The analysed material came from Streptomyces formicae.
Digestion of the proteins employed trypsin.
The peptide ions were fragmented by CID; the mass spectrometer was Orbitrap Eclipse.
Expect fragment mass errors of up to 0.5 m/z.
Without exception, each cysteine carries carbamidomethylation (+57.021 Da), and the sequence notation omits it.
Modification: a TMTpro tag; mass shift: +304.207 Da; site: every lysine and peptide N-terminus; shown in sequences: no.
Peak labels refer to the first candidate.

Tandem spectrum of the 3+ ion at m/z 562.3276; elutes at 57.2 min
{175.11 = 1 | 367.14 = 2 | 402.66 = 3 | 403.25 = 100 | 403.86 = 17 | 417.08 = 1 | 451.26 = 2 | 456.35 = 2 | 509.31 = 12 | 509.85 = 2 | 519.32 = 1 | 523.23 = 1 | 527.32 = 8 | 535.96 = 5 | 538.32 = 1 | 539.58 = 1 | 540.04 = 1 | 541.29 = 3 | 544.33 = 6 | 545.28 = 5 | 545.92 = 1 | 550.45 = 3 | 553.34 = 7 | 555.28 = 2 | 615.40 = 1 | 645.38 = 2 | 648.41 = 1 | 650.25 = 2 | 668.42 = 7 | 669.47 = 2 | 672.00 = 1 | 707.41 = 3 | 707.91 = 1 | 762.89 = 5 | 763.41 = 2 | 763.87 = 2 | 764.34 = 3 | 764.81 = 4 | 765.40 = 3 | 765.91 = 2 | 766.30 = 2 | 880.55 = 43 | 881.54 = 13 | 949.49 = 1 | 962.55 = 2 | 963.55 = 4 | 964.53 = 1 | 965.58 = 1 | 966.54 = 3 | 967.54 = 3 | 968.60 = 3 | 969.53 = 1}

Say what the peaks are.
  403.25 b4^2
  880.55 y8
  881.54 y8 isotope
  509.31 b6^2
  668.42 y6
  707.41 b10^2
  669.47 y6 isotope

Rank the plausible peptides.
{"QRTDPDLVLAPR": 0.99}

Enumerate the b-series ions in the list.
b4, b6 and b10.

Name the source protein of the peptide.
PIG-L family deacetylase (KY5_0154c, A0A291Q0R6), residues 99 to 110.

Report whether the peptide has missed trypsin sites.
1 missed: after R2.

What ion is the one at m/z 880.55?
The peak at m/z 880.55 is y8: the last 8 residues (PDLVLAPR), charge 1+.